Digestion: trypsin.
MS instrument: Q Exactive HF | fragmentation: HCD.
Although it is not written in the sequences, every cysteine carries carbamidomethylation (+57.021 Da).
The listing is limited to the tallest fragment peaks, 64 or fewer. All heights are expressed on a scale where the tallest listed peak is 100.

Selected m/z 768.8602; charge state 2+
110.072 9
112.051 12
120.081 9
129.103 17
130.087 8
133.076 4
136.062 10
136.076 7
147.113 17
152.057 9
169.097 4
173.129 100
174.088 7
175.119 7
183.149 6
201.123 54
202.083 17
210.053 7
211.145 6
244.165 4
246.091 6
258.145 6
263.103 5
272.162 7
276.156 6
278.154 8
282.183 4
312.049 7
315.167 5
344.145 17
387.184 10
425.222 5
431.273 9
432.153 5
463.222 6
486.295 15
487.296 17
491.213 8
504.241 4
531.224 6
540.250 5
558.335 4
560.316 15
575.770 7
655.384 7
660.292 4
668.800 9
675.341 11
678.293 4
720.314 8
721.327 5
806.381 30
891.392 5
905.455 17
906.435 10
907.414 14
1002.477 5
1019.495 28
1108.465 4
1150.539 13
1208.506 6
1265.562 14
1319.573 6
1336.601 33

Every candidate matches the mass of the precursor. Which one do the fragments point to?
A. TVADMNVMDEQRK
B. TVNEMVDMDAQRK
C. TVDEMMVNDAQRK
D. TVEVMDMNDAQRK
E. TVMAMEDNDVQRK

A, TVADMNVMDEQRK.

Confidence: 99%
Peak assignments: 129.103 y1-H2O; 130.087 y1-NH3; 147.113 y1; 173.129 a2; 201.123 b2; 244.165 a3; 246.091 internal-MN; 272.162 b3; 387.184 b4; 431.273 y3; 432.153 internal-ADMN; 560.316 y4; 575.770 y9^2; 660.292 y11-NH3^2; 668.800 y11^2; 675.341 y5; 806.381 y6; 905.455 y7; 1002.477 y8-NH3; 1019.495 y8; 1150.539 y9; 1265.562 y10; 1319.573 y11-NH3; 1336.601 y11